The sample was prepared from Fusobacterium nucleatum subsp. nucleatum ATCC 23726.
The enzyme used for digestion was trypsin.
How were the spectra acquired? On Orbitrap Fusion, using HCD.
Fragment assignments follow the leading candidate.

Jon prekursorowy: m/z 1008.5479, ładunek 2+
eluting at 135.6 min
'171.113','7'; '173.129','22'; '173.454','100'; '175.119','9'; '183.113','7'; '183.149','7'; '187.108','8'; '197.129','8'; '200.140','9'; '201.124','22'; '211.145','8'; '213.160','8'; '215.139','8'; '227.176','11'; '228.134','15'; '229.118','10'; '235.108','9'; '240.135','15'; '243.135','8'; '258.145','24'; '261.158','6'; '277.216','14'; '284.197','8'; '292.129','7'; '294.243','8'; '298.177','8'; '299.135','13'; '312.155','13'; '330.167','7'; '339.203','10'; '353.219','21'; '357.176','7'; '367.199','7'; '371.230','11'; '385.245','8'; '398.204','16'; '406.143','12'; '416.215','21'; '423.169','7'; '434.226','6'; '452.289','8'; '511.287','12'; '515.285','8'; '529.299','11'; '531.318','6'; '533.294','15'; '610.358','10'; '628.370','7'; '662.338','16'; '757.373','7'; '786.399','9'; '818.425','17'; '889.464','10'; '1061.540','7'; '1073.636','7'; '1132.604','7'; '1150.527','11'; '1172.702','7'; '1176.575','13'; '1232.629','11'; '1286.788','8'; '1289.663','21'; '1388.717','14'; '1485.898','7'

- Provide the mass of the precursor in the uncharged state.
  2015.081 Da, where the mass equals 2 times (m/z − 1.00728).

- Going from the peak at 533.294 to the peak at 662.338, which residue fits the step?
  Here the gap is 129.044, a match for glutamate (E) with its residue mass of 129.043.

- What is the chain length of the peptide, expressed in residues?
  Number of residues: 21.

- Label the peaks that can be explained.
  b2 (187.108), internal AGV (228.134), b3-H2O (240.135), b3 (258.145), internal AVL (284.197), internal AGVE (357.176), internal SAVL (371.230), b5-H2O (398.204), b5 (416.215), y4 (434.226), b6 (515.285), y5 (533.294), b7-H2O (610.358), b7 (628.370), y6 (662.338), y8 (818.425), y9 (889.464), y11 (1061.540), y12 (1176.575), y13 (1289.663), y14 (1388.717)

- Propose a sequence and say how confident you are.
  VSASAVLVLDATAGVEVGTEK
How sure: near certain